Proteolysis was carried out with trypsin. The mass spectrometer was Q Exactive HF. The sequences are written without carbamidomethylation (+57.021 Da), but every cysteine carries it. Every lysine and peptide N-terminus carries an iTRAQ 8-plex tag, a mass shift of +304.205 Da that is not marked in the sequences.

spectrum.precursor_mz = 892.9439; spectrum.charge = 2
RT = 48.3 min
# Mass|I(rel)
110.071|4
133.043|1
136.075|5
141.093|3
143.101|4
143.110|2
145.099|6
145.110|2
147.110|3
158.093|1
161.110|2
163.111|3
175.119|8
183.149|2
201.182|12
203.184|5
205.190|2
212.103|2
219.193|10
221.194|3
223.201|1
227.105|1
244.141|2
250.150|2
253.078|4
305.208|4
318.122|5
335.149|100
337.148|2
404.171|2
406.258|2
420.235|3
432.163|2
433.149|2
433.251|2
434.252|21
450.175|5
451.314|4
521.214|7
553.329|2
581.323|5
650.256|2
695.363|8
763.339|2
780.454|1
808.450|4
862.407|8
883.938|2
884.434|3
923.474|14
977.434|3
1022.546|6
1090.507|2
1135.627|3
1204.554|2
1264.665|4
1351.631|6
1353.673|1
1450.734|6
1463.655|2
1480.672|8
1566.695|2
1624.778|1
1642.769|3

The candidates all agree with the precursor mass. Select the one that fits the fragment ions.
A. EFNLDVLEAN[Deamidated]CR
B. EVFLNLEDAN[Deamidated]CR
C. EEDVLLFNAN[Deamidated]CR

A, which is EFNLDVLEAN[Deamidated]CR.

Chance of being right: 99%
Assigned peaks:
175.119,y1
335.149,y2
450.175,y3
521.214,y4
650.256,y5
763.339,y6
862.407,y7
977.434,y8
1090.507,y9
1204.554,y10
1351.631,y11
434.252,b1
581.323,b2
695.363,b3
808.450,b4
923.474,b5
1022.546,b6
1135.627,b7
1264.665,b8
1450.734,b10
158.093,y1-NH3
318.122,y2-NH3
432.163,y3-H2O
433.149,y3-NH3
406.258,a1
553.329,a2
780.454,a4
883.938,prec-H2O++
884.434,prec-NH3++
133.043,C(cam) immonium